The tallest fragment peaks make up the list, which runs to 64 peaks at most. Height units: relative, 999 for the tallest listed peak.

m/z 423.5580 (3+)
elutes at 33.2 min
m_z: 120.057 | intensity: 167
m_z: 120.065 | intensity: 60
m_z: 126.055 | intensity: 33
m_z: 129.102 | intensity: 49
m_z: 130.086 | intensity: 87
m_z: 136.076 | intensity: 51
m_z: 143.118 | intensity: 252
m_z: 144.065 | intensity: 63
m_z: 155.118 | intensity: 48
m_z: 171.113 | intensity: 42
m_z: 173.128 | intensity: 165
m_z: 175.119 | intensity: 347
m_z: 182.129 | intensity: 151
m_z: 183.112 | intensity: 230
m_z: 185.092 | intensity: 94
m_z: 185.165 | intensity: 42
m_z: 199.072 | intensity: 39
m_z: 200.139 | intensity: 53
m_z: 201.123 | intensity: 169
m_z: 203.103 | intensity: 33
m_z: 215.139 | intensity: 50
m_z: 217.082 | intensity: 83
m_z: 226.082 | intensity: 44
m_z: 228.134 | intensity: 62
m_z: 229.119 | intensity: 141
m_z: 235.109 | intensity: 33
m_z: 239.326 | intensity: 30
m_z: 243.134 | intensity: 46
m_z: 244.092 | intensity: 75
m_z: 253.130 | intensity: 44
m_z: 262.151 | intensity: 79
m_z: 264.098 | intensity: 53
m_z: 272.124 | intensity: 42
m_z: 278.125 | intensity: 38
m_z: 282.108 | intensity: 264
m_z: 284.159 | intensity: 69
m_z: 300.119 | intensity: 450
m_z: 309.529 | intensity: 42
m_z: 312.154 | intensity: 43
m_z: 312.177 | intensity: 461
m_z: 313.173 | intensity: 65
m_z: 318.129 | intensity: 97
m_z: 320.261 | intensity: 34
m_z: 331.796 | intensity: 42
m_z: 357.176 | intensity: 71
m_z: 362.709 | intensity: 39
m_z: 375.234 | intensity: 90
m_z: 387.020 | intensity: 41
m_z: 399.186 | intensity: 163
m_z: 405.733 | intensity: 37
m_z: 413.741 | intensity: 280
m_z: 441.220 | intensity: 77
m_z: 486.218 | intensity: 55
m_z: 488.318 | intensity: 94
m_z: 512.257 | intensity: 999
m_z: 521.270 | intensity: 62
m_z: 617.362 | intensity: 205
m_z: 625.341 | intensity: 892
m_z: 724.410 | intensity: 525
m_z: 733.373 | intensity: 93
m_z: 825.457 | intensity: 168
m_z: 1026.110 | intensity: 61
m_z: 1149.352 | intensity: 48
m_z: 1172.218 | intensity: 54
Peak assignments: {"y1 +R": 175.119, "y2 +H": 312.177, "y3 +E": 441.220, "y4 +A": 512.257, "y5 +I": 625.341, "y5++": 313.173, "y6 +V": 724.410, "y6++": 362.709, "y7 +T": 825.457, "y9++ +DT": 521.270, "b3 +GGI": 228.134, "a3": 200.139, "int GI-CO": 143.118, "int GI": 171.113, "int TV-CO": 173.128, "int TV-H2O": 183.112, "int TT-H2O": 185.092, "int DT-H2O": 199.072, "int TV": 201.123, "int TT": 203.103, "int DT": 217.082, "int ID": 229.119, "int DTT-H2O": 300.119, "int DTT": 318.129}
Likeliest peptide: GGIDTTVIAEHR
Probability: 99%
Modifications: none; Precursor mass error: +0.1 ppm; Share of listed intensity explained: 64%; Protein: NADPH-dependent 7-cyano-7-deazaguanine reductase (queF, A0A2K8U1Z0); Protein positions: 105-116

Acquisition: This sample is of Candidatus Thiodictyon syntrophicum str. Cad16 origin. Digestion: trypsin. Mass spectrometer: Q Exactive. Fragmentation method: HCD.